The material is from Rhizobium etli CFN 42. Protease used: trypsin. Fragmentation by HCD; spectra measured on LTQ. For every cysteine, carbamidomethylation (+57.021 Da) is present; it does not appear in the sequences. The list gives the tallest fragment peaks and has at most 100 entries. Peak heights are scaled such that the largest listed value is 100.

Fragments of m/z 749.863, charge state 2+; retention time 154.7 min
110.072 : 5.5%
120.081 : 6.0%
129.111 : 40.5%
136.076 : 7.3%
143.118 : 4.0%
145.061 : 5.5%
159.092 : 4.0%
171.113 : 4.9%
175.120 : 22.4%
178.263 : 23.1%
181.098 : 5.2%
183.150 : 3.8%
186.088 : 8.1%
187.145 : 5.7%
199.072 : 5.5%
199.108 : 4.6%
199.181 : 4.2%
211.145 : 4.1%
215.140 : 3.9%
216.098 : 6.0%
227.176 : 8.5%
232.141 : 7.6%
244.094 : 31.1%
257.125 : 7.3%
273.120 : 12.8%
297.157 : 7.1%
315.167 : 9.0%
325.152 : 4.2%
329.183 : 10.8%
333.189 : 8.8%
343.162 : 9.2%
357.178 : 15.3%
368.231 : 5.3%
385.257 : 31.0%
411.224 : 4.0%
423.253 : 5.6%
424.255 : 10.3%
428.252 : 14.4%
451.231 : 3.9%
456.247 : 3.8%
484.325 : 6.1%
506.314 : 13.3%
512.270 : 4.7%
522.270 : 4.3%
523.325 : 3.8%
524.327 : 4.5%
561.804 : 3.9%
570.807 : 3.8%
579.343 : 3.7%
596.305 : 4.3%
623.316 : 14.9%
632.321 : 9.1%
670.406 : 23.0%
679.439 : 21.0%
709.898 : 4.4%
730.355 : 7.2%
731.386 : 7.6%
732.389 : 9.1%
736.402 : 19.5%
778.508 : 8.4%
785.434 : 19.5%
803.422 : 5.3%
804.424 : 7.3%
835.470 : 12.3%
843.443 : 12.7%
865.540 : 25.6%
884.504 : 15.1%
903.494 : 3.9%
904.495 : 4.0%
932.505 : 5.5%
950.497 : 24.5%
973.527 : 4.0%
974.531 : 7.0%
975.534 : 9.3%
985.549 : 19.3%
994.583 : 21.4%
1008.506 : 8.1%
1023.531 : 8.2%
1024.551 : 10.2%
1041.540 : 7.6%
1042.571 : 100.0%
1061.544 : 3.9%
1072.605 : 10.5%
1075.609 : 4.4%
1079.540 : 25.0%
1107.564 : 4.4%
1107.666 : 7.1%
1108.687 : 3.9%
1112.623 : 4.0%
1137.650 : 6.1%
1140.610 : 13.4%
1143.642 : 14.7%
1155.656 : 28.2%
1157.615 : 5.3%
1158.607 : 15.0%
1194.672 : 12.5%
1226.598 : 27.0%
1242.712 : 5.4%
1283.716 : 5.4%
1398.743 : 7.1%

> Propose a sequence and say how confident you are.
SGQFEDVITAFER, 99%

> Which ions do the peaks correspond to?
imm F 120.08, b2 145.06, y1 175.12, b3 273.12, y3 451.23, y4 522.27, y5 623.32, y6 736.40, y7 835.47, y8 950.50, y9 1079.54, y10 1226.60